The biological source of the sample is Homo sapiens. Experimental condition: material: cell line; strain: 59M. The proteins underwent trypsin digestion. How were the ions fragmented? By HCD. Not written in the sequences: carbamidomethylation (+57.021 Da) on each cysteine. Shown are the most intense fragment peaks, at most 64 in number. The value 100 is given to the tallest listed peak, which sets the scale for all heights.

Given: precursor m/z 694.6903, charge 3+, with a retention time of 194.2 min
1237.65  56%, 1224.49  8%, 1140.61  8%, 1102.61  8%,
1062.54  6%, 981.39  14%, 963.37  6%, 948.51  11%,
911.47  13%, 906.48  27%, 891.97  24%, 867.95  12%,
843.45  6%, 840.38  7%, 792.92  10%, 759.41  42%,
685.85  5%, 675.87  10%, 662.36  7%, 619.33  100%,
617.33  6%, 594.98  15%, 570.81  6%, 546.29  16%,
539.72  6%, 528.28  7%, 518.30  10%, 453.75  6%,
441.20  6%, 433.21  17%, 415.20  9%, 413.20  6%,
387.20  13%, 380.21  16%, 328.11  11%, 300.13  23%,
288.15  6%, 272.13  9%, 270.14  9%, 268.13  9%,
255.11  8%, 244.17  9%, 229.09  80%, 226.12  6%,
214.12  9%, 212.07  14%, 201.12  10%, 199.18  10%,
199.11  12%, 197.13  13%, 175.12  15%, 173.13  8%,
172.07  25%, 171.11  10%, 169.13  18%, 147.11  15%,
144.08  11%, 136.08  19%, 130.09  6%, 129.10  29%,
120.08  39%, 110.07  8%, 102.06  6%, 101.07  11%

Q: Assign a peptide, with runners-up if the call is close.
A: (carb)-QGAPTSFLPPEASQLKPDR - 0.99

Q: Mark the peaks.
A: 101.07 is imm Q, 102.06 is imm E, 120.08 is imm F, 144.08 is a1, 171.11 is internal PT-28, 172.07 is b1, 175.12 is y1, 199.11 is internal PT, 212.07 is b2-17, 226.12 is internal GAP, 229.09 is b2, 270.14 is internal APT, 272.13 is a3, 300.13 is b3, 387.20 is y3, 433.21 is internal PTSF, 546.29 is internal PTSFL, 570.81 is y10^2, 594.98 is y16^3, 619.33 is y11^2, 675.87 is y12^2, 792.92 is y14^2, 891.97 is y16^2, 1140.61 is y10, 1237.65 is y11